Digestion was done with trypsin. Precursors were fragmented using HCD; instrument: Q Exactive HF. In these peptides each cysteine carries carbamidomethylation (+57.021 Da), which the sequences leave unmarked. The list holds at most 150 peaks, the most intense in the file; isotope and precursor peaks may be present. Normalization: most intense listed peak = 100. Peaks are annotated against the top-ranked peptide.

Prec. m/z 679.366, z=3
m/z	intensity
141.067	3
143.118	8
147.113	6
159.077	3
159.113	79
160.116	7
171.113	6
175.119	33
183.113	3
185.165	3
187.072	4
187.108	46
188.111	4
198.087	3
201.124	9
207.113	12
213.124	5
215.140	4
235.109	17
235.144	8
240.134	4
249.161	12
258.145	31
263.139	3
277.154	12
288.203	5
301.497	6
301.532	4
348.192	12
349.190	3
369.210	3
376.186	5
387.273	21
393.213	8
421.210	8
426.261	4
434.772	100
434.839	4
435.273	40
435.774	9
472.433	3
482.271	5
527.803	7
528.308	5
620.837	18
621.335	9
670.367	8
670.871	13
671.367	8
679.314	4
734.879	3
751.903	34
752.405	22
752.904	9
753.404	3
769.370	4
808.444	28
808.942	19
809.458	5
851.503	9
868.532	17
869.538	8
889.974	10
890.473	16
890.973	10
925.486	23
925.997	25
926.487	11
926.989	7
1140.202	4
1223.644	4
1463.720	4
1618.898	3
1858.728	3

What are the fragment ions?
175.119 -> y_1+ +R; 288.203 -> y_2+ +L; 387.273 -> y_3+ +V; 868.532 -> y_7+; 434.772 -> y_7++; 527.803 -> y_9++ +AD; 620.837 -> y_11++ +GE; 670.367 -> y_12++ +V; 751.903 -> y_13++ +Y; 808.444 -> y_14++ +L; 889.974 -> y_15++ +Y; 187.108 -> b_2+ +SV; 258.145 -> b_3+ +A; 421.210 -> b_4+ +Y; 851.503 -> y_7-NH3+; 426.261 -> y_7-NH3++; 1223.644 -> y_11-NH3+; 240.134 -> b_3-H2O+; 159.113 -> a_2+; 393.213 -> a_4+; 143.118 -> internal-VA-CO; 159.077 -> internal-GE-CO; 171.113 -> internal-VA; 187.072 -> internal-GE; 207.113 -> internal-AY-CO; 235.109 -> internal-AY; 235.144 -> internal-YV-CO; 249.161 -> internal-YL-CO; 263.139 -> internal-YV; 277.154 -> internal-YL; 348.192 -> internal-AYL; 482.271 -> internal-DPLR; 160.116 -> a_2+ isotope; 188.111 -> b_2+ isotope; 435.273 -> y_7++ isotope; 435.774 -> y_7++ 2nd isotope; 528.308 -> y_9++ isotope; 621.335 -> y_11++ isotope; 752.405 -> y_13++ isotope; 752.904 -> y_13++ 2nd isotope; 753.404 -> y_13++ 3rd isotope; 808.942 -> y_14++ isotope; 869.538 -> y_7+ isotope; 890.473 -> y_15++ isotope; 890.973 -> y_15++ 2nd isotope

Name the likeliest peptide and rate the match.
SVAYLYVGEADPLRDVLR
Probability correct: 0.99